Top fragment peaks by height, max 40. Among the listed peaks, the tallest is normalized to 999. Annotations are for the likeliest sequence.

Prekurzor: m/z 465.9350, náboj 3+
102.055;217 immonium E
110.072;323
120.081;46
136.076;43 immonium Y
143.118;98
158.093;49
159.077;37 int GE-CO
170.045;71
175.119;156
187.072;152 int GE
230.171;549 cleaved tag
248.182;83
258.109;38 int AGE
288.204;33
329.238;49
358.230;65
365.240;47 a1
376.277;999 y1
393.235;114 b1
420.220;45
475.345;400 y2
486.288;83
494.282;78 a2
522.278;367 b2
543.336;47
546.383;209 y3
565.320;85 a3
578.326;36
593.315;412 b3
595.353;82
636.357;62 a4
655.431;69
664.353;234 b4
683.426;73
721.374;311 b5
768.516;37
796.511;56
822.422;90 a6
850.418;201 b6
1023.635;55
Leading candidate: [+229.1629]-YEAAGEAVK[+229.1629] (99%)
Theoretical neutral mass: 1394.7811 Da
Intensity explained: 75%
Bond coverage: 8 of 8
Protein: NF-kappa-B-repressing factor (NKRF, O15226)
Position in protein: 501-509
Species: Homo sapiens
Measured neutral mass: 1394.783 Da
Order not fixed by the main ion series: none

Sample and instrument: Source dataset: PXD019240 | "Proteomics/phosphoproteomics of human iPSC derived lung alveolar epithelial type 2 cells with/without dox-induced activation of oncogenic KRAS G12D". Biological source: Homo sapiens. The sample: strain: iPSC line with NKX2-1 GFP and SFTPC tdTomato reporters; material: iPSC-derived alveolar epithelial type 2 cells; genotype: doxycycline-inducible KRAS G12D in AAVS1; extract: whole proteome; tmt mix: doxycycline vs vehicle. The protease used was trypsin. The experiment used Q Exactive HF-X as its mass spectrometer. Fragments with a clear isotope pattern were recalculated as singly charged ions.